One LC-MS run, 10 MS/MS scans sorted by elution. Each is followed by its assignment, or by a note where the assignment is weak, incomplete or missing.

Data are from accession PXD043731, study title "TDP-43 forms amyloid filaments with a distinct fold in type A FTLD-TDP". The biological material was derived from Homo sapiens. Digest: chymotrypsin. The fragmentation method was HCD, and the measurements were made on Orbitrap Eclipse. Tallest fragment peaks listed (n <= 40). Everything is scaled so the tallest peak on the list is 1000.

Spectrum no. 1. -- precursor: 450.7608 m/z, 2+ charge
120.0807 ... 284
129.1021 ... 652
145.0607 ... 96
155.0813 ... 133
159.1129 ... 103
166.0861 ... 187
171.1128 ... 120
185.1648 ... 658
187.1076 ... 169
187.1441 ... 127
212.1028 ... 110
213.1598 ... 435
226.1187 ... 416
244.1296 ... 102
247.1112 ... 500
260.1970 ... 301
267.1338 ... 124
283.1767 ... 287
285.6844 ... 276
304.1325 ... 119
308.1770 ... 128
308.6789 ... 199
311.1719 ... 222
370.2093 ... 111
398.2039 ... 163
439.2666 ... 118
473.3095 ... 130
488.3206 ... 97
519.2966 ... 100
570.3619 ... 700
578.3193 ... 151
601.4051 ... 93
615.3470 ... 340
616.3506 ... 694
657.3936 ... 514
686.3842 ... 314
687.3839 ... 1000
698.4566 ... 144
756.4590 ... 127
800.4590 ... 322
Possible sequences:
#1 GSVSPGGVKL | 0.99
Theoretical neutral mass: 899.5076 Da
Peaks accounted for: b2 145.0607 | int. PGG 212.1028 | b3-H2O 226.1187 | b3 244.1296 | y2 260.1970 | y6²⁺ 285.6844 | int. PGGV 311.1719 | int. PGGVK 439.2666 | y5 473.3095 | y6 570.3619 | y7 657.3936 | y8 756.4590

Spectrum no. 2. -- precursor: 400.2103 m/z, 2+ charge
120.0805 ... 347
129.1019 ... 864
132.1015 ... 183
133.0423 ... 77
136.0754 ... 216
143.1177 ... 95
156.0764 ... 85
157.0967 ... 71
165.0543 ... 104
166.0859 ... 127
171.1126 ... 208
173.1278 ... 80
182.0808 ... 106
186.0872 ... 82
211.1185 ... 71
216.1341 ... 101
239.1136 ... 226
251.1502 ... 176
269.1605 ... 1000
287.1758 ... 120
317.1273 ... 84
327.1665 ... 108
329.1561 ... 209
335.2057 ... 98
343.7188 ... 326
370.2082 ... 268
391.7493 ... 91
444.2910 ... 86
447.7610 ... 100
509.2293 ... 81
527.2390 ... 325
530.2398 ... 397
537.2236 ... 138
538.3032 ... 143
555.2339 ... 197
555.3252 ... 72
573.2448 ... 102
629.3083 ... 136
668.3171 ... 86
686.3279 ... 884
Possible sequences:
#1 IGVC[Carbamidomethyl]THL | 0.99
Theoretical neutral mass: 798.4058 Da
Peaks accounted for: y1 132.1015 | immonium C(cam) 133.0423 | a2 143.1177 | b2 171.1126 | y2-H2O 251.1502 | y2 269.1605 | int. GVC[Carbamidomethyl] 317.1273 | y3 370.2082 | y4 530.2398 | y5 629.3083 | b6 668.3171 | y6 686.3279

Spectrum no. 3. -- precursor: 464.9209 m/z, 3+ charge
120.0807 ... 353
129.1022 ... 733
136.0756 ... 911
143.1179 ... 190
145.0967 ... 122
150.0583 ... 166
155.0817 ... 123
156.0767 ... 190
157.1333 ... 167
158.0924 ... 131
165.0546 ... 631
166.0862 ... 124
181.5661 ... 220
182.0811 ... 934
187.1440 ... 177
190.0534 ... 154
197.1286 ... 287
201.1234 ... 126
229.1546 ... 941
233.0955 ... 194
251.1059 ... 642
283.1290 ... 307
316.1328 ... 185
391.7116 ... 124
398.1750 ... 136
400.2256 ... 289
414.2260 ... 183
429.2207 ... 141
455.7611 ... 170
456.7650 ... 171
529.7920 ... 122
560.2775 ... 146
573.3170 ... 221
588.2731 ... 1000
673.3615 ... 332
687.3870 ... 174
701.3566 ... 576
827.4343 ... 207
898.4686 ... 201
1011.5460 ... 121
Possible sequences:
#1 KDGKNNVAIAVTY | 0.90
Theoretical neutral mass: 1391.7409 Da
Peaks accounted for: immonium Y 136.0756 | y1 182.0811 | y2 283.1290 | b8²⁺ 414.2260 | b8 827.4343 | b10 1011.5460

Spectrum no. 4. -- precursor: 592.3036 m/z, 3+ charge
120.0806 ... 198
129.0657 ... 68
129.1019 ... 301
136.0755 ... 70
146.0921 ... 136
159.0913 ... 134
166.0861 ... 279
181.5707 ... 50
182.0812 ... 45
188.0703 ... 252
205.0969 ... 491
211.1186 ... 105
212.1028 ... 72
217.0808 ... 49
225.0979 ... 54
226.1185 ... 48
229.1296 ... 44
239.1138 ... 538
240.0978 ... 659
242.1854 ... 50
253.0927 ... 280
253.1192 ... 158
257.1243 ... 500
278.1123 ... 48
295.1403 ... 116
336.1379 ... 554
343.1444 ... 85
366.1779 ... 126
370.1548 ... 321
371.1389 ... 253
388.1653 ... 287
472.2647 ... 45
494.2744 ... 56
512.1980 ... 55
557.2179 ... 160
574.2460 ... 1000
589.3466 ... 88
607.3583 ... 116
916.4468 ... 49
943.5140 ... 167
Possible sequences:
#1 DHIKLPQASKSTSESF | 0.90
Theoretical neutral mass: 1773.8897 Da
Peaks accounted for: immonium F 120.0806 | y1 166.0861 | a2 225.0979 | b2 253.0927 | y2 253.1192 | b3 366.1779 | b4 494.2744 | b5-H2O 589.3466 | b5 607.3583

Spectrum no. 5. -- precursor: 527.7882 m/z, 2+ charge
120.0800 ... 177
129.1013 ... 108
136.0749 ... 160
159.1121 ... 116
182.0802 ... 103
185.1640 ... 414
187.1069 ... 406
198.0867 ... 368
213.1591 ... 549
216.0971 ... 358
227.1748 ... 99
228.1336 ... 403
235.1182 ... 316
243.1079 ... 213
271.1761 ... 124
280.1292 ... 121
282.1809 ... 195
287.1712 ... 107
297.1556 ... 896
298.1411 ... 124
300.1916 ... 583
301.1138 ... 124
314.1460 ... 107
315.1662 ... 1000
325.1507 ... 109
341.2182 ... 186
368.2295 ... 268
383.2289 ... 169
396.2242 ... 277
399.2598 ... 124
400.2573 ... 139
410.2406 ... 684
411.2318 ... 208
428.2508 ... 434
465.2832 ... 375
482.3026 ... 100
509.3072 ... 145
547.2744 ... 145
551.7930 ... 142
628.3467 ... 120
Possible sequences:
#1 GGQALYPHVL | 0.90
Theoretical neutral mass: 1053.5607 Da
Peaks accounted for: immonium Y 136.0749 | y2-H2O 213.1591 | b3 243.1079 | b4 314.1460 | y3 368.2295 | y4 465.2832 | y5 628.3467

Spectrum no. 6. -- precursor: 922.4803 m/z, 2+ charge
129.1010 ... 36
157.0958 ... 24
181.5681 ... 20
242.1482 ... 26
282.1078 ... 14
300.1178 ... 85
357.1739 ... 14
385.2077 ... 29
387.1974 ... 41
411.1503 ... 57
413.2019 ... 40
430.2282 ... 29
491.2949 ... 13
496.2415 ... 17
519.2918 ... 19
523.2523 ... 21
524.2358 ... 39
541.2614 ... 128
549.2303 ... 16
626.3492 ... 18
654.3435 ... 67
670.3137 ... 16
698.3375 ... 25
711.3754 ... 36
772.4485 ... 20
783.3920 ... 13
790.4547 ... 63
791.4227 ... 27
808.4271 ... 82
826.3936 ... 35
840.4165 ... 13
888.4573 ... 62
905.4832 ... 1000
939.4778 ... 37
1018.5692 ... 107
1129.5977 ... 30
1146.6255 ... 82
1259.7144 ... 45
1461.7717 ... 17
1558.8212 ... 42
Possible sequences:
#1 GVEPSDLQIPPPNIPRD | 0.99
Theoretical neutral mass: 1842.9476 Da
Peaks accounted for: a2 129.1010 | b2 157.0958 | int. LQ 242.1482 | int. PSD-H2O 282.1078 | int. PSD 300.1178 | int. DLQ 357.1739 | y3 387.1974 | int. VEPS 413.2019 | int. PPPNI 519.2918 | int. PSDLQ 541.2614 | int. PSDLQI 654.3435 | b7 698.3375 | y6 711.3754 | y7 808.4271 | b8 826.3936 | y8-NH3 888.4573 | y8 905.4832 | b9 939.4778 | y9 1018.5692 | y10-NH3 1129.5977 | y10 1146.6255 | y11 1259.7144 | y13 1461.7717 | y14 1558.8212

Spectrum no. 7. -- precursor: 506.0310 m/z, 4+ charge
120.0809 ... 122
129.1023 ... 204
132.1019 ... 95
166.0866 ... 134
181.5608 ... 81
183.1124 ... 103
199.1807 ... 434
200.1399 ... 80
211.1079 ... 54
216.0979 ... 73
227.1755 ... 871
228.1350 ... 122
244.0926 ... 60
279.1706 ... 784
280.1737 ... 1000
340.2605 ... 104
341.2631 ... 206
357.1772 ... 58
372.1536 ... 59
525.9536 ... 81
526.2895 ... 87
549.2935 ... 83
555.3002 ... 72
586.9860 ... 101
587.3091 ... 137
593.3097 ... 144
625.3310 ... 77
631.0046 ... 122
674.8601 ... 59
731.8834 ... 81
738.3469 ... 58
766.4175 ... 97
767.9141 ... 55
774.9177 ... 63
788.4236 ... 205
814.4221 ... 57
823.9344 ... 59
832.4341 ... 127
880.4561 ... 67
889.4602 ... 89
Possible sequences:
#1 LNEQVKAIKELGDHVTNL | 0.60
Peaks accounted for: y1 132.1019 | a2 200.1399 | b2-NH3 211.1079 | b2 228.1350 | b3 357.1772 | b14³⁺ 525.9536 | b14³⁺ isotope 526.2895 | y7-NH3 738.3469 | b7-NH3 766.4175 | b14²⁺ 788.4236

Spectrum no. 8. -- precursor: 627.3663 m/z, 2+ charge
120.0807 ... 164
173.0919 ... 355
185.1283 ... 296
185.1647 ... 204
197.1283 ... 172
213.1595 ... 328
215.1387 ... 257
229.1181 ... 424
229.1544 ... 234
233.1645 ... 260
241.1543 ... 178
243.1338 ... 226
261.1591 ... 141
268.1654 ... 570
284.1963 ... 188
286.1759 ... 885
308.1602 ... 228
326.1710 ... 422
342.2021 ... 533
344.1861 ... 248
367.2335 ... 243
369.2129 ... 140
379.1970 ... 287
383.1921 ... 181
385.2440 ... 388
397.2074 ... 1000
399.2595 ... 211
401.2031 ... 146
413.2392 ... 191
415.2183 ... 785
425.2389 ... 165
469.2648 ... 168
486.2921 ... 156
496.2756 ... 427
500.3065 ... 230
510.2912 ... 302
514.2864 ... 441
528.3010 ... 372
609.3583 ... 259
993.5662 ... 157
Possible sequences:
#1 IFTLVGGHISPL | 0.45
#2 KGQQGVTGLVGIP | 0.10
Another sequence also explains some of the peaks.
Peaks accounted for for the leading candidate: immonium F 120.0807 | y2 229.1544 | a2 233.1645 | b2 261.1591 | b8²⁺ 413.2392 | y10 993.5662

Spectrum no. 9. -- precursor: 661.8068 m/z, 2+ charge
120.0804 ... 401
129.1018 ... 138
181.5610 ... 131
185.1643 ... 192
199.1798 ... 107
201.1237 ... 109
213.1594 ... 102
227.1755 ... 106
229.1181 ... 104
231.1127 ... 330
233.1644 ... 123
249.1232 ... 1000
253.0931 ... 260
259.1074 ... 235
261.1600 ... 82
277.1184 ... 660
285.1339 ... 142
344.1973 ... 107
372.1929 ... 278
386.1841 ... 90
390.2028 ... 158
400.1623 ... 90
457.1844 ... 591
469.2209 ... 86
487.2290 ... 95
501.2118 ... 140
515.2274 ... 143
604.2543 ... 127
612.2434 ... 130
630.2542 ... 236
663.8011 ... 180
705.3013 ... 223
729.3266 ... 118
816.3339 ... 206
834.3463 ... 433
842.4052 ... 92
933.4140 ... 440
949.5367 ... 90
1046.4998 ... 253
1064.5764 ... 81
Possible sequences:
#1 EFLVETFHDW | 0.99
Theoretical neutral mass: 1321.5979 Da
Peaks accounted for: immonium F 120.0804 | int. LV-CO 185.1643 | int. VE-CO 201.1237 | int. LV 213.1594 | int. VE 229.1181 | int. FL-CO 233.1644 | a2 249.1232 | int. HD 253.0931 | b2-H2O 259.1074 | int. FL 261.1600 | b2 277.1184 | int. FH 285.1339 | b3-H2O 372.1929 | int. TFH 386.1841 | b3 390.2028 | int. FHD 400.1623 | y3 457.1844 | int. TFHD 501.2118 | int. ETFH 515.2274 | y4 604.2543 | y5 705.3013 | y6-H2O 816.3339 | y6 834.3463 | y7 933.4140 | y8 1046.4998

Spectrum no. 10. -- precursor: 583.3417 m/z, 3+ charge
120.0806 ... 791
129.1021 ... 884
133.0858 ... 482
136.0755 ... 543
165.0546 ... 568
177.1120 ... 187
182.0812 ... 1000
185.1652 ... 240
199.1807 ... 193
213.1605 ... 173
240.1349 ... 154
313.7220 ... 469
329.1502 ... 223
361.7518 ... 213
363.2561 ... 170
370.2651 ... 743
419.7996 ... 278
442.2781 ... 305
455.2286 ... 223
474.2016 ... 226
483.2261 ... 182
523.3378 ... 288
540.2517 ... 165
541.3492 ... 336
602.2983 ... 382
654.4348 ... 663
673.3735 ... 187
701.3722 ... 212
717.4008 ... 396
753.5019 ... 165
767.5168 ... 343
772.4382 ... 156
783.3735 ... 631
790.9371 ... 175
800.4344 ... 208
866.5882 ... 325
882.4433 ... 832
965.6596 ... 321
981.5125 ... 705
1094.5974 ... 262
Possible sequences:
#1 KQGKVIIVVKDGPGFY | 0.99
Theoretical neutral mass: 1747.0032 Da
Peaks accounted for: b2-H2O²⁺ 120.0806 | immonium Y 136.0755 | y1 182.0812 | int. VI-CO 185.1652 | int. VI 213.1605 | b2-NH3 240.1349 | y2 329.1502 | b4 442.2781 | y4 483.2261 | b5-H2O 523.3378 | y5 540.2517 | b5 541.3492 | b6 654.4348 | b7 767.5168 | y7 783.3735 | b8 866.5882 | y8 882.4433 | b9 965.6596 | y9 981.5125 | y10 1094.5974